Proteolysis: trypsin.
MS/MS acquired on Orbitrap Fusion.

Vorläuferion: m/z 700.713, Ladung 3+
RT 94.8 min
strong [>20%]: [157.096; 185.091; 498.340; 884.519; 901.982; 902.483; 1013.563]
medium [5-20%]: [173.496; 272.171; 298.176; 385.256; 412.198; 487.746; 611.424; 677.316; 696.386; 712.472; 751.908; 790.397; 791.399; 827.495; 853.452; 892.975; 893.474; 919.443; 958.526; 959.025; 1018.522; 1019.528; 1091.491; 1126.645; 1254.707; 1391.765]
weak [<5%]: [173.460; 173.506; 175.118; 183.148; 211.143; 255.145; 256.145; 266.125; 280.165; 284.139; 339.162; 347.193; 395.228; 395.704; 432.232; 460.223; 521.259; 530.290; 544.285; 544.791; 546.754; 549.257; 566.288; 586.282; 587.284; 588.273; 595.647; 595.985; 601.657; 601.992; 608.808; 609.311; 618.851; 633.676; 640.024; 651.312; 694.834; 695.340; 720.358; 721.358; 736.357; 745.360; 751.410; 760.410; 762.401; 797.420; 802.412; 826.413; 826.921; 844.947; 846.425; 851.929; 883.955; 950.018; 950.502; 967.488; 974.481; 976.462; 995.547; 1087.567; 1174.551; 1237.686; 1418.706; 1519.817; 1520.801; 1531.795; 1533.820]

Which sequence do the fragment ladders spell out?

Precursor: m/z 700.713; charge: 3+; neutral mass: 2099.117 Da.

y series, read from the C-terminus, beginning at water plus a proton (19.018):
y1 175.118: +156.100 = R
y2 272.171: +97.053 = P
y3 385.256: +113.085 = L/I
y4 498.340: +113.084 = L/I
y5 611.424: +113.084 = L/I
y6 712.472: +101.048 = T
y7 827.495: +115.023 = D
y8 884.519: +57.024 = G
y9 1013.563: +129.044 = E
y10 1126.645: +113.082 = L/I
y11 1254.707: +128.062 = Q
y12 1391.765: +137.058 = H
y13 1519.817: +128.052 = Q
Step from the final y ion to the whole peptide (MH+): 580.31 = a stretch that the mass alone does not identify

From a start of one proton (1.007), the b ions read from the N-terminal end:
b2 185.091: +184.084 = a gap that may be P + S (this step gives no order)
b3 298.176: +113.085 = L/I
b4 395.228: +97.052 = P
b? 846.425: +451.197 = a stretch that the mass alone does not identify
b? 974.481: +128.056 = Q
b? 1087.567: +113.086 = L/I

The complement of y 1519.817 lies 186.09 from b 395.228: W

What the steps support is [gap 184.084]LPWQHQLEGDTLLLPR; they leave the rest open. L stands for leucine or isoleucine, which have the same mass.

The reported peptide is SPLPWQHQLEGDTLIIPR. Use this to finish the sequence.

The gap of 184.084 is SP, calculated 184.085.
Whole peptide: calculated 2099.116 Da, measured 2099.117.

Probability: 0.99
Peak assignments: 157.096 = a2, 175.118 = y1, 183.148 = int PL-CO, 185.091 = b2, 211.143 = int PL, 255.145 = y2-NH3, 256.145 = int PW-CO, 266.125 = int QH, 272.171 = y2, 280.165 = b3-H2O, 284.139 = int PW, 298.176 = b3, 385.256 = y3, 395.228 = b4, 412.198 = int PWQ, 487.746 = b8²⁺, 498.340 = y4, 544.285 = b9²⁺, 544.791 = b9²⁺ M+1, 549.257 = int PWQH, 601.657 = y15³⁺, 601.992 = y15³⁺ M+1, 608.808 = b10²⁺, 609.311 = b10²⁺ M+1, 611.424 = y5, 618.851 = y11-H2O²⁺, 677.316 = int PWQHQ, 694.834 = b12²⁺, 695.340 = b12²⁺ M+1, 696.386 = y12²⁺, 712.472 = y6, 736.357 = b13-H2O²⁺, 745.360 = b13²⁺, 751.410 = y13-H2O²⁺, 751.908 = y13-NH3²⁺, 760.410 = y13²⁺, 790.397 = int PWQHQL, 827.495 = y7, 844.947 = y14-NH3²⁺, 846.425 = b7, 853.452 = y14²⁺, 884.519 = y8, 892.975 = y15-H2O²⁺, 893.474 = y15-NH3²⁺, 901.982 = y15²⁺, 902.483 = y15²⁺ M+1, 950.018 = y16-NH3²⁺, 958.526 = y16²⁺, 959.025 = y16²⁺ M+1, 974.481 = b8, 995.547 = y9-H2O, 1013.563 = y9, 1087.567 = b9, 1126.645 = y10, 1237.686 = y11-NH3, 1254.707 = y11, 1391.765 = y12, 1519.817 = y13
Probably co-isolated: LNKDDPIGNINLAMEIAEK (3+), giving 347.193 = y3, 586.282 = b5, 720.358 = y6, 791.399 = y7, 967.488 = b9, 1018.522 = y9